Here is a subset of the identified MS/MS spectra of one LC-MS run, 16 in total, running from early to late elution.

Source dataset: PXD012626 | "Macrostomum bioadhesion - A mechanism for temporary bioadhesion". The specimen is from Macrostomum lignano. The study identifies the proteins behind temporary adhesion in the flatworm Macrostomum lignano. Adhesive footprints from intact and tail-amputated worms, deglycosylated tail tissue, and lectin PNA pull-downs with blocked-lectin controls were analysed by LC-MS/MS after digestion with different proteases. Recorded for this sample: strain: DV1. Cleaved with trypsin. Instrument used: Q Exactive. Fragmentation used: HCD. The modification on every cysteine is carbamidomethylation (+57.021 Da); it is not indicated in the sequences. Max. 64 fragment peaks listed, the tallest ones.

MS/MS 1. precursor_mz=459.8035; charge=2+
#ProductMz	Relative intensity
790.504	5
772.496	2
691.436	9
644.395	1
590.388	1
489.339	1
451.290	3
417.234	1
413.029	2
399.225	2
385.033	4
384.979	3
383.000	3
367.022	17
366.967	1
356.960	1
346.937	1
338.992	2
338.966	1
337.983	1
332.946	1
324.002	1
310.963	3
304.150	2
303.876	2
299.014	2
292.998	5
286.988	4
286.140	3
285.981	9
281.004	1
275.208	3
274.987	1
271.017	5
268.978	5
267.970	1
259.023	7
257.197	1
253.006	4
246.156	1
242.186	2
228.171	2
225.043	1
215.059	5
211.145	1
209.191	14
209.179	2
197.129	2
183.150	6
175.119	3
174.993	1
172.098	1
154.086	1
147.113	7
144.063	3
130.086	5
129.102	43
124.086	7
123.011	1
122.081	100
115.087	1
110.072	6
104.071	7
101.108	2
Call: KVTTTLKK
Match probability: 0.90
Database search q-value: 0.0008
Fragment matches: a1 (101.108), y1-18 (129.102), y1-17 (130.086), y1 (147.113), b2-17 (211.145), b2 (228.171), y2-18 (257.197), y2 (275.208), precursor-17^2 (451.290), y4 (489.339), y5 (590.388), b6 (644.395), y6 (691.436), b7 (772.496), y7 (790.504)

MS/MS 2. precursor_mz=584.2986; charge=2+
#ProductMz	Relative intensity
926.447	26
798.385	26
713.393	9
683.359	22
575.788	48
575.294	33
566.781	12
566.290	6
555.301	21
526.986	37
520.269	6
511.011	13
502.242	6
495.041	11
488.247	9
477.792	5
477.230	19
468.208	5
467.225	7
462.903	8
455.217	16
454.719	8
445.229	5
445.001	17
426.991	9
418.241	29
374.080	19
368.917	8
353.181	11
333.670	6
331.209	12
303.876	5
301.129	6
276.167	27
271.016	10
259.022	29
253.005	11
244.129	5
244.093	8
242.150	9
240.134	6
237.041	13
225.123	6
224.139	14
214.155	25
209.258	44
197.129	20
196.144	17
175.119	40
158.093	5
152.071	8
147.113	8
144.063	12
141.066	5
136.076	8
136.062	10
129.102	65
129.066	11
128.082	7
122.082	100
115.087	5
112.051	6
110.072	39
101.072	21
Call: QLQDQHSGVR
Match probability: 0.99
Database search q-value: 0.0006
Fragment matches: a1 (101.072), H immonium (110.072), y1-17 (158.093), y1 (175.119), a2 (214.155), b2-18 (224.139), b2-17 (225.123), b2 (242.150), internal QD (244.093), internal SGV (244.129), y3 (331.209), y6-17^2 (333.670), b3-17 (353.181), y4 (418.241), y8-18^2 (454.719), y8-17^2 (455.217), b4-18 (467.225), b4-17 (468.208), y9^2 (520.269), y5 (555.301), precursor-18^2 (575.294), precursor-17^2 (575.788), y6 (683.359), y7 (798.385), y8 (926.447)

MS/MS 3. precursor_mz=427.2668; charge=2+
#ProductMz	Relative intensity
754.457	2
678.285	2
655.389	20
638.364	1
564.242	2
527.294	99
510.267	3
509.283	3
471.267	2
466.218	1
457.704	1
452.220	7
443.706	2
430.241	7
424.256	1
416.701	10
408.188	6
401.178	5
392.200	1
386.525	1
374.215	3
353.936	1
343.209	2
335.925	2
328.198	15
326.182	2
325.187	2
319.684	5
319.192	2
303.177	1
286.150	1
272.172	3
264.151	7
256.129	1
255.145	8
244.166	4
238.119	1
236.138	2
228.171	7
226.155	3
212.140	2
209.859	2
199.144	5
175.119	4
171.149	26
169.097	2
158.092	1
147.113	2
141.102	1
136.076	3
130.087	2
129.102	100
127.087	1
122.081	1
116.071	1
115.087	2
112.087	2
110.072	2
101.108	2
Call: VVKPSAPR
Match probability: 0.99
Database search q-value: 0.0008
Fragment matches: K immonium (101.108), R-17 immonium (112.087), internal AP-28 (141.102), y1-17 (158.092), internal AP (169.097), a2 (171.149), y1 (175.119), b2 (199.144), internal KP (226.155), internal VK (228.171), internal PSA-18 (238.119), y2-17 (255.145), internal PSA (256.129), y5^2 (264.151), y2 (272.172), y6-18^2 (319.192), y6-17^2 (319.684), y3-17 (326.182), y6^2 (328.198), y3 (343.209), y4 (430.241), y5-18 (509.283), y5-17 (510.267), y5 (527.294), y6-17 (638.364), y6 (655.389), y7 (754.457)

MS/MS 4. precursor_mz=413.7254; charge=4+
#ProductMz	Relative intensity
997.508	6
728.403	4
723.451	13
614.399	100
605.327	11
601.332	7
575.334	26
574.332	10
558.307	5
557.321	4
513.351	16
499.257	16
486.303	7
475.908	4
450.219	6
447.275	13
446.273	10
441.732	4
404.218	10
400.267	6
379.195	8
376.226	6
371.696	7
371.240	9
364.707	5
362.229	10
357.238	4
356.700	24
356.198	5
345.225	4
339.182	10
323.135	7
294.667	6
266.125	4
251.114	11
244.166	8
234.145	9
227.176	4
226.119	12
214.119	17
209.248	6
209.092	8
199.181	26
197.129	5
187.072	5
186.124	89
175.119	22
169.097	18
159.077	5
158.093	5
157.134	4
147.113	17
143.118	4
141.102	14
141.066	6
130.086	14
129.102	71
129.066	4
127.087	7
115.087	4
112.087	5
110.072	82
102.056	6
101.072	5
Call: LIADNKPSAHGATAASK
Match probability: 0.90
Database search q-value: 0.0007
Fragment matches: H immonium (110.072), y1-18 (129.102), y1-17 (130.086), y1 (147.113), a2 (199.181), b2 (227.176), y2 (234.145), internal AHG (266.125), y8^2 (371.696), y15^3 (475.908), y11^2 (499.257), y7 (605.327), y11 (997.508)

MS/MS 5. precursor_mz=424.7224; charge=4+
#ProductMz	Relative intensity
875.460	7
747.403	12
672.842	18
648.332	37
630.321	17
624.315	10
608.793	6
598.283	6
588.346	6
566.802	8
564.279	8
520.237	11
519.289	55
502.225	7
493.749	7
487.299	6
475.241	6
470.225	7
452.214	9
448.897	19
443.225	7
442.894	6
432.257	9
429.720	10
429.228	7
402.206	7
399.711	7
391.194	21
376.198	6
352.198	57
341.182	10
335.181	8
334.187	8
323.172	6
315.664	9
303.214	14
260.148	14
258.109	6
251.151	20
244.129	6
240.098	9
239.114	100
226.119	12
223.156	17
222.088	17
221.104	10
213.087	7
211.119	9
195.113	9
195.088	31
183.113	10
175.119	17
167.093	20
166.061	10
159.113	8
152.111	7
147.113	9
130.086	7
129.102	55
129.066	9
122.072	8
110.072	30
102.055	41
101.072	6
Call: THLPDKEQVESERK
Match probability: 0.99
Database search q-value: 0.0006
Fragment matches: Q immonium (101.072), E immonium (102.055), H immonium (110.072), y1-18 (129.102), y1-17 (130.086), y1 (147.113), y2^2 (152.111), a2 (211.119), internal PD (213.087), b2-18 (221.104), internal HL-28 (223.156), b2 (239.114), internal EQ-18 (240.098), internal DK (244.129), internal HL (251.151), internal EQ (258.109), y4^2 (260.148), y2 (303.214), y5-18^2 (315.664), b3-18 (334.187), internal PDK (341.182), b3 (352.198), b7-18^2 (402.206), y7-18^2 (429.228), y7-17^2 (429.720), y3 (432.257), y11^3 (448.897), internal PDKE (470.225), b8^2 (475.241), y8-18^2 (493.749), internal ESER (502.225), y4 (519.289), b5 (564.279), y9^2 (566.802), internal PDKEQ (598.283), y10^2 (624.315), y5-18 (630.321), y5 (648.332), y11^2 (672.842), y6 (747.403), y7 (875.460)

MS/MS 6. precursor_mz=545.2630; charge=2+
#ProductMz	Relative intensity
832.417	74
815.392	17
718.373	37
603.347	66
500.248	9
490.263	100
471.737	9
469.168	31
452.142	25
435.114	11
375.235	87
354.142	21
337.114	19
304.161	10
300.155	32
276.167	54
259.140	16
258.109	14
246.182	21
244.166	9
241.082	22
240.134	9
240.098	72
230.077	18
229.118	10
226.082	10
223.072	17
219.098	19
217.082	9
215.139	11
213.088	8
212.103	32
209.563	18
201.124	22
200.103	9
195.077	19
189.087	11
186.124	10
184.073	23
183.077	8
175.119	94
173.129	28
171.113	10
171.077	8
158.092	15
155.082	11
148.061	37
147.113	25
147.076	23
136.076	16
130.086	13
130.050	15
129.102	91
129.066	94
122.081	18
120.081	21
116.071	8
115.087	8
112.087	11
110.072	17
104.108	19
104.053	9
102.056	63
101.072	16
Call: EQNDLDVTR
Match probability: 0.99
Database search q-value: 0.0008
Fragment matches: Q immonium (101.072), a1 (102.056), R-17 immonium (112.087), y1-17 (158.092), internal VT-28 (173.129), y1 (175.119), internal VT (201.124), internal DL (229.118), internal ND (230.077), b2-18 (240.098), b2-17 (241.082), b2 (258.109), y2-17 (259.140), y2 (276.167), b3-18 (354.142), y3 (375.235), b4-18 (469.168), y8-18^2 (471.737), y4 (490.263), y5 (603.347), y6 (718.373), y7-17 (815.392), y7 (832.417)

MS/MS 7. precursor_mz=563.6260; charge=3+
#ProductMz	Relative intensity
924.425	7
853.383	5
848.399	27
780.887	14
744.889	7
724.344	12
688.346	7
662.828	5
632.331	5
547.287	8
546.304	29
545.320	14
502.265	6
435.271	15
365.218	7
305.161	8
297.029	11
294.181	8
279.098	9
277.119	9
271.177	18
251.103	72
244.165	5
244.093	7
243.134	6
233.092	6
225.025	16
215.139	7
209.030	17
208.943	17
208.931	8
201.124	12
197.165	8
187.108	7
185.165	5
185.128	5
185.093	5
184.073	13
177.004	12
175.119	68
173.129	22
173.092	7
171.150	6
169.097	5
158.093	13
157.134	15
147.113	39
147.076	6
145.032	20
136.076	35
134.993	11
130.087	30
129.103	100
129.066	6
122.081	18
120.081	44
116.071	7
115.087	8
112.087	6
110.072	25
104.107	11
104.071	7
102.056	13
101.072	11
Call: KLEENNPDRVEAFK
Match probability: 0.90
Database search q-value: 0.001
Fragment matches: E immonium (102.056), R-17 immonium (112.087), F immonium (120.081), y1-18 (129.103), y1-17 (130.087), y1 (147.113), y2 (294.181), y3 (365.218), b11^2 (662.828), y12^2 (724.344), y13^2 (780.887)

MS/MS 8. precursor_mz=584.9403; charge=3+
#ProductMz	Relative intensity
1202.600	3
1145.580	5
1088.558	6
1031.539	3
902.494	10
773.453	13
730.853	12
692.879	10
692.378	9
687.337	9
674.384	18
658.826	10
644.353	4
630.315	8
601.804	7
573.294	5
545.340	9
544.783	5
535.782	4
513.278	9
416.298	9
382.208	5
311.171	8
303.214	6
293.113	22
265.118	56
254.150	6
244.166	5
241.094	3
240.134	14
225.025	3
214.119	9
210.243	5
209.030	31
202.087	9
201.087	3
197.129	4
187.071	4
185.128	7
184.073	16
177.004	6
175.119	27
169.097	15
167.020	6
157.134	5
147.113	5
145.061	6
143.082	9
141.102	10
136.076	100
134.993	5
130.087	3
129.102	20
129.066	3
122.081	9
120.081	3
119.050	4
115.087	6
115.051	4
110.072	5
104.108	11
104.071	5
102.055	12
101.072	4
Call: YESGGGGGGEEVEELKR
Match probability: 0.99
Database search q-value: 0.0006
Fragment matches: E immonium (102.055), internal GG (115.051), Y immonium (136.076), internal SG (145.061), y1 (175.119), internal GE (187.071), a2 (265.118), b2 (293.113), y2 (303.214), y3 (416.298), y9-18^2 (535.782), y9^2 (544.783), y4 (545.340), y10^2 (573.294), y11^2 (601.804), y12^2 (630.315), y13^2 (658.826), y5 (674.384), y14^2 (687.337), y15^2 (730.853), y6 (773.453), y7 (902.494), y8 (1031.539), y9 (1088.558), y10 (1145.580), y11 (1202.600)

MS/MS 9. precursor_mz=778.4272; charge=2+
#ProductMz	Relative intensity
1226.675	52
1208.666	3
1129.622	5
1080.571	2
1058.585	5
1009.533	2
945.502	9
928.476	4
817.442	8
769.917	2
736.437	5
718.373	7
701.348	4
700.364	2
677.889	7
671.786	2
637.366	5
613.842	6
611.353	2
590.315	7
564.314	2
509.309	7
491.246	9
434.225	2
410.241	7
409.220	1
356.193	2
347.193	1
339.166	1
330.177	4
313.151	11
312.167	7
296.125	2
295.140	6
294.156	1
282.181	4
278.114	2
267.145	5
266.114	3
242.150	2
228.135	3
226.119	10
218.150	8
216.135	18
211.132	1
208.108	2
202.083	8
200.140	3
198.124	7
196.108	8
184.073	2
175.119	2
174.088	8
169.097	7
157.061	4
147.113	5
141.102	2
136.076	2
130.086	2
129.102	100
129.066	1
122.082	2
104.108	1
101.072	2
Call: NSKPAIQVQVGSEAK
Match probability: 0.99
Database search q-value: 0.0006
Fragment matches: Q immonium (101.072), y1-18 (129.102), y1-17 (130.086), internal PA-28 (141.102), y1 (147.113), internal PA (169.097), a2 (174.088), b2-18 (184.073), internal SK-18 (198.124), y2-18 (200.140), b2 (202.083), internal SK (216.135), y2 (218.150), internal QV (228.135), internal IQ (242.150), internal PAI (282.181), b3-18 (312.167), b3-17 (313.151), b3 (330.177), y3 (347.193), internal QVQ (356.193), internal PAIQ (410.241), y4 (434.225), y5 (491.246), internal PAIQV (509.309), y6 (590.315), b6 (611.353), y12^2 (613.842), internal PAIQVQ (637.366), y13^2 (677.889), y7-18 (700.364), y7-17 (701.348), y7 (718.373), precursor-17^2 (769.917), y8 (817.442), y9-17 (928.476), y9 (945.502), y10 (1058.585), y11 (1129.622), y12-18 (1208.666), y12 (1226.675)

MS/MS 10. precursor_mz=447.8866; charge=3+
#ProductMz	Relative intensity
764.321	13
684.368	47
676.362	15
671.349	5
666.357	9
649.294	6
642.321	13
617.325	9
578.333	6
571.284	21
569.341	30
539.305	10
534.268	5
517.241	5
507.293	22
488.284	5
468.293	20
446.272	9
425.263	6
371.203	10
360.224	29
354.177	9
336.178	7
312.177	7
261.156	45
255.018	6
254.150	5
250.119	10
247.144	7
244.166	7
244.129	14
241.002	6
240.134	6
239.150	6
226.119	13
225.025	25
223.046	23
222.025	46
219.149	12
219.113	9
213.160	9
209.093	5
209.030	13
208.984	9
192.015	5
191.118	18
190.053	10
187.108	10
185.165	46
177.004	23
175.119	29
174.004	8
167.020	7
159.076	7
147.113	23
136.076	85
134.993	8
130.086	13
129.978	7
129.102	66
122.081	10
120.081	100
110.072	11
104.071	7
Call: KQNYDDAFVNK
Match probability: 0.99
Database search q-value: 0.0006
Fragment matches: b2-18^2 (120.081), y1-18 (129.102), y1-17 (130.086), Y immonium (136.076), y1 (147.113), b2-18 (239.150), b2-17 (240.134), y2-17 (244.129), y4^2 (254.150), y2 (261.156), b3-17 (354.177), y3 (360.224), b3 (371.203), y4 (507.293), b4-17 (517.241), b4 (534.268), y5 (578.333), b5 (649.294), b6 (764.321)

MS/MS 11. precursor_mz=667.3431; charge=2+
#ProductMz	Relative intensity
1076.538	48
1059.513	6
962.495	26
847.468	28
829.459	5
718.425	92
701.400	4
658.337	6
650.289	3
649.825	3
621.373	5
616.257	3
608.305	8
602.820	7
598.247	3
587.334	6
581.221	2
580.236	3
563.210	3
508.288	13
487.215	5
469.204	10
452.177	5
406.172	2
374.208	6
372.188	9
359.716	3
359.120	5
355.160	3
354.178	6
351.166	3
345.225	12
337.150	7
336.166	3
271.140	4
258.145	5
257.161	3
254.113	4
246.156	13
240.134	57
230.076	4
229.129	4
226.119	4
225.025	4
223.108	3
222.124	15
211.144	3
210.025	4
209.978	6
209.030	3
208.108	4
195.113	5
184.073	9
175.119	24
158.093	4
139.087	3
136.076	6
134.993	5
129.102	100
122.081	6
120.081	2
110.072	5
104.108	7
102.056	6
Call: EKNDEPLYVAR
Match probability: 0.99
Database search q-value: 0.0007
Fragment matches: a1 (102.056), Y immonium (136.076), y1-17 (158.093), y1 (175.119), internal PL (211.144), y2-17 (229.129), internal ND (230.076), b2-18 (240.134), y2 (246.156), b2 (258.145), y3 (345.225), b3-18 (354.178), b3-17 (355.160), internal NDE (359.120), y6^2 (359.716), b3 (372.188), internal PLY (374.208), b4-18 (469.204), b4 (487.215), y4 (508.288), b5-18 (598.247), y10^2 (602.820), b5 (616.257), y5 (621.373), precursor-18^2 (658.337), y6-17 (701.400), y6 (718.425), y7-18 (829.459), y7 (847.468), y8 (962.495), y9-17 (1059.513), y9 (1076.538)

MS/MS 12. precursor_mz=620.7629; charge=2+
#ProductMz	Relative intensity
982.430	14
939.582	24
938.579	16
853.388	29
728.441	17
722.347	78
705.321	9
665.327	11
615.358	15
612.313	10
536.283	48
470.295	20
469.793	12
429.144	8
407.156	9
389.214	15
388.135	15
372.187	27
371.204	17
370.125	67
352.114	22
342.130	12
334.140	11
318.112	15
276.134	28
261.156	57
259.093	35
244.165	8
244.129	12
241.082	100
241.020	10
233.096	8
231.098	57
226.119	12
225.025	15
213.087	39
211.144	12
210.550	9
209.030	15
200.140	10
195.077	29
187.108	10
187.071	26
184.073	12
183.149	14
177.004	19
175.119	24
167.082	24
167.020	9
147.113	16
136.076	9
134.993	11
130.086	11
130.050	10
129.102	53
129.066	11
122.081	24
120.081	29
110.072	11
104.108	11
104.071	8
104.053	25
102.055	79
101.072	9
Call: EEEMGEFQNK
Match probability: 0.99
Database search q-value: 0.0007
Fragment matches: Q immonium (101.072), a1 (102.055), M immonium (104.053), F immonium (120.081), y1-18 (129.102), y1-17 (130.086), y1 (147.113), internal GE (187.071), a2 (231.098), b2-18 (241.082), y2-17 (244.129), b2 (259.093), y2 (261.156), internal FQ (276.134), internal EMG (318.112), internal GEF (334.140), b3-18 (370.125), y3-18 (371.204), y3-17 (372.187), b3 (388.135), y3 (389.214), y4 (536.283), y5 (665.327), y6-17 (705.321), y6 (722.347), y7 (853.388), y8 (982.430)

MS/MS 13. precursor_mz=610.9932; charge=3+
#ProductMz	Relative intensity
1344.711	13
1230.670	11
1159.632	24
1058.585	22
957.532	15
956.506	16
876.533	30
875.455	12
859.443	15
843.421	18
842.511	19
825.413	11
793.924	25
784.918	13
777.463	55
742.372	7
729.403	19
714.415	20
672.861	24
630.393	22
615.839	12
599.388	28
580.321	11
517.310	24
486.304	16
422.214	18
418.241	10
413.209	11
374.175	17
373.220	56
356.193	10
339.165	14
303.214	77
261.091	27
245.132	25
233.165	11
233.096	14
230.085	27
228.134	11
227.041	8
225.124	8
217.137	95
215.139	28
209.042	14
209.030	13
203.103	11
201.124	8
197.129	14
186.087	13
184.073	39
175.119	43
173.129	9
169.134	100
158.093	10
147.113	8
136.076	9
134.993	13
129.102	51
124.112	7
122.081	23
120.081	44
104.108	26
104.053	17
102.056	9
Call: IMEINATTDKDLLPTR
Match probability: 0.99
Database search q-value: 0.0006
Fragment matches: E immonium (102.056), M immonium (104.053), y1-17 (158.093), y1 (175.119), a2 (217.137), b2 (245.132), y3-17 (356.193), y3 (373.220), b3 (374.175), y4 (486.304), y10^2 (580.321), y5 (599.388), y11^2 (615.839), y12^2 (672.861), y6 (714.415), y13^2 (729.403), y14-18^2 (784.918), y14^2 (793.924), y7 (842.511), y15^2 (859.443), y8 (957.532), y9 (1058.585), y10 (1159.632), y11 (1230.670), y12 (1344.711)

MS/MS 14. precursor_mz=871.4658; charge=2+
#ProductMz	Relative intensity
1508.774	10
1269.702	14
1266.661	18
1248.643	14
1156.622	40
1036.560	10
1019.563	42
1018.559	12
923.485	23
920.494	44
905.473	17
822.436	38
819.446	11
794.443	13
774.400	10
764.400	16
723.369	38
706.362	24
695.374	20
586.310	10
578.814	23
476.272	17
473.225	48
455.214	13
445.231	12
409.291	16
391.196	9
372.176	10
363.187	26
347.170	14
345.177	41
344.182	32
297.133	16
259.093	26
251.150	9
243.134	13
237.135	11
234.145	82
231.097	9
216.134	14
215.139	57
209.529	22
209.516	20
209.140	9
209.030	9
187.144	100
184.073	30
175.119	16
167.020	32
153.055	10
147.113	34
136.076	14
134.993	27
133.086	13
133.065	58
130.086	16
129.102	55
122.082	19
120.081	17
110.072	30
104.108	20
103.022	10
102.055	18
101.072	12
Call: TIEELHVTITEIESK
Match probability: 0.99
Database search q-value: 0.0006
Fragment matches: E immonium (102.055), H immonium (110.072), y1-18 (129.102), y1-17 (130.086), y1 (147.113), a2 (187.144), internal HV-28 (209.140), b2 (215.139), y2-18 (216.134), internal TE (231.097), y2 (234.145), internal HV (237.135), internal IE (243.134), internal LH (251.150), internal EE (259.093), b3 (344.182), y3-18 (345.177), y3 (363.187), internal IEE (372.176), a4 (445.231), b4-18 (455.214), b4 (473.225), y4 (476.272), y10^2 (578.814), b5 (586.310), a6 (695.374), y6 (706.362), b6 (723.369), y13^2 (764.400), a7 (794.443), y7 (819.446), b7 (822.436), b8-18 (905.473), y8 (920.494), b8 (923.485), b9-18 (1018.559), y9 (1019.563), b9 (1036.560), y10 (1156.622), b11-18 (1248.643), b11 (1266.661), y11 (1269.702), b13 (1508.774)

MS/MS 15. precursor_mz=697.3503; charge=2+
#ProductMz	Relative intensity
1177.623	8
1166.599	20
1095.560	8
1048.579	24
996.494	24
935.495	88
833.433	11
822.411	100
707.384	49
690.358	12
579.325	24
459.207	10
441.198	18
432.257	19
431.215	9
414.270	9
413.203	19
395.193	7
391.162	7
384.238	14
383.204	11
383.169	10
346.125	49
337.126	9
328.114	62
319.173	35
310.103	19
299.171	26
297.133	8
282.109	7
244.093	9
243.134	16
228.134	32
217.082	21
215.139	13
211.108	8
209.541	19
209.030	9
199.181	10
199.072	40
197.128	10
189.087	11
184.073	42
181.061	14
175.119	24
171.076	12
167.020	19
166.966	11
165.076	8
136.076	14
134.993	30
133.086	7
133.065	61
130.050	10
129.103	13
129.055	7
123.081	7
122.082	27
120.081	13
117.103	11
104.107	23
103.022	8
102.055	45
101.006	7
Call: ESEIIDQFLGSR
Match probability: 0.99
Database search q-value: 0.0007
Fragment matches: a1 (102.055), F immonium (120.081), y1 (175.119), a2 (189.087), b2-18 (199.072), internal EI-28 (215.139), b2 (217.082), internal EI (243.134), internal DQ (244.093), y3 (319.173), b3-18 (328.114), b3 (346.125), internal DQF (391.162), a4 (431.215), y4 (432.257), b4-18 (441.198), b4 (459.207), y5 (579.325), y6-17 (690.358), y6 (707.384), y7 (822.411), y8 (935.495), y9 (1048.579), y10 (1177.623)

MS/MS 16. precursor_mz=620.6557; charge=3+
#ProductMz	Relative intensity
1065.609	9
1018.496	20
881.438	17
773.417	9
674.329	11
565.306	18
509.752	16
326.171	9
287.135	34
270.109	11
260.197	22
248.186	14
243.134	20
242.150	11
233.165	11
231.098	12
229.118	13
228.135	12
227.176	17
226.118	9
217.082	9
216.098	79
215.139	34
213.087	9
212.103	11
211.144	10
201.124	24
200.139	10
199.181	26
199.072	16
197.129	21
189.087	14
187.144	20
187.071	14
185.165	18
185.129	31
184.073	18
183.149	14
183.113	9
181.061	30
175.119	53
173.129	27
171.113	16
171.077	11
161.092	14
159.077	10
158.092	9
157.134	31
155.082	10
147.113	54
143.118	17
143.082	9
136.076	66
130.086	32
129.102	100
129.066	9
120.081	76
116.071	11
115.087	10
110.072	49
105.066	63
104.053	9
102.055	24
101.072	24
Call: SQALLTEVHDAANSYLK
Match probability: 0.90
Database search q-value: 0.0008
Fragment matches: Q immonium (101.072), E immonium (102.055), H immonium (110.072), y1-18 (129.102), y1-17 (130.086), Y immonium (136.076), y1 (147.113), b2-17 (199.072), b2 (216.098), y2 (260.197), b3-17 (270.109), b3 (287.135), y9^2 (509.752), y12^2 (674.329), y8 (881.438), y9 (1018.496)